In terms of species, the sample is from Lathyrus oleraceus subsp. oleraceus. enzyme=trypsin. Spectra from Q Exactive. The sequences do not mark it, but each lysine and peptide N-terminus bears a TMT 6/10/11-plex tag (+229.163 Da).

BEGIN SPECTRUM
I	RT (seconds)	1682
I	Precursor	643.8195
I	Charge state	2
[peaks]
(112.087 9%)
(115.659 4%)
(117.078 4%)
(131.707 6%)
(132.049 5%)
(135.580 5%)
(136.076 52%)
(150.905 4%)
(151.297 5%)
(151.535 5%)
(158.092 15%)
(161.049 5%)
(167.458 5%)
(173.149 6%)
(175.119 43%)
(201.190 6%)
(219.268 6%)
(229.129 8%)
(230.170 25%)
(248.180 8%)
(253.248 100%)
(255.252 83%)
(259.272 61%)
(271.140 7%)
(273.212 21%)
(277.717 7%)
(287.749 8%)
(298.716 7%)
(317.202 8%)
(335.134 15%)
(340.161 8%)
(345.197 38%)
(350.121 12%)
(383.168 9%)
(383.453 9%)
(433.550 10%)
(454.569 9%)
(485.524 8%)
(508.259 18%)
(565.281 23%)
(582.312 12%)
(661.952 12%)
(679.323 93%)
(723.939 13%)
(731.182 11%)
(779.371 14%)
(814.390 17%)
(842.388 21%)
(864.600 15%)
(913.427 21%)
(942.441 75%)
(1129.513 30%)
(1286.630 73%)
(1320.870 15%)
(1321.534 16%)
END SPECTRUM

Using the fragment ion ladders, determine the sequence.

Precursor m/z = 643.8195, charge = 2+, neutral mass = 1285.624 Da.

From the C-terminus, the y series, with water plus one proton (19.018) as its origin:
y1 175.119: +156.101 = R
y(n) 779.371: +604.252 = a gap, left open
y(n) 942.441: +163.070 = Y
Step from the final y ion to the whole peptide (MH+): 344.19 = D with the terminal +229.16

b series, read from the N-terminus, beginning at a proton (1.007):
b1 345.197: +344.190 = D with the terminal +229.16
b2 508.259: +163.062 = Y
b3 565.281: +57.022 = G
b4 679.323: +114.042 = N
b5 842.388: +163.065 = Y
b6 913.427: +71.039 = A
Mass difference, last b ion to MH+ minus H2O: 355.19 = a gap, left open

Given the precursor mass, the b ion at 913.427 and the y ion at 175.119 break bonds that are 199.09 apart: a gap consistent with A + Q

What the steps support is DYGNYA<gap 199.09>R; they leave the rest open.

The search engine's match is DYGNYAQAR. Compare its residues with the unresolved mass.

199.09 Da is QA, whose residues add up to 199.096.
Peptide mass: 1285.625 Da (calculated).

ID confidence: near certain
Fragment annotation: 112.087: immonium R-17 | 136.076: immonium Y | 158.092: y1-17 | 175.119: y1 | 229.129: y2-17 | 230.170: cleaved tag | 271.140: int. AQA | 317.202: a1 | 335.134: int. YGN | 345.197: b1 | 508.259: b2 | 565.281: b3 | 679.323: b4 | 779.371: y7 | 814.390: a5 | 842.388: b5 | 913.427: b6 | 942.441: y8 | 1286.630: parent